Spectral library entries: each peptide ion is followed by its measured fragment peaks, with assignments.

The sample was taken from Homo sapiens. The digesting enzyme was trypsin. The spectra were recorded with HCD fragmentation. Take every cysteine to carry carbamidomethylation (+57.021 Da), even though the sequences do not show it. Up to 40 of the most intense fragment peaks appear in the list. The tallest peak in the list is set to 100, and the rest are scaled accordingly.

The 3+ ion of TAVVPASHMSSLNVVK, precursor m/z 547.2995
```
101.0714 (11)
110.0716 (5) immonium H
129.1024 (7) y1-H2O
130.0863 (6) y1-NH3
141.1021 (4) int(PA-CO)
145.0971 (77) a2
147.1128 (14) y1
169.0970 (7) int(PA)
171.1127 (5) int(AV)
171.1491 (19) int(VV-CO)
173.0921 (71) b2
199.1441 (7) int(VV)
225.0980 (4) int(SH)
227.1389 (11)
246.1810 (11) y2
256.1287 (5) int(PAS)
265.1178 (4)
272.1600 (37) b3
393.1880 (5) int(PASH)
423.8917 (7)
463.2128 (11)
507.7740 (9) y9²⁺
512.7475 (8)
524.2286 (4) int(PASHM)
551.2899 (11) y10²⁺
586.8085 (6) y11²⁺
626.3306 (6) y12-H2O²⁺
635.3344 (100) y12²⁺
684.8690 (21) y13²⁺
687.3777 (5)
734.4026 (5) y14²⁺
746.4404 (13) y7
877.4807 (11) y8
925.4197 (7)
1014.5390 (5) y9
1024.4868 (9)
1101.5724 (4) y10
1123.5544 (6)
1172.6121 (3) y11
1269.6632 (9) y12
```
Certainty: very high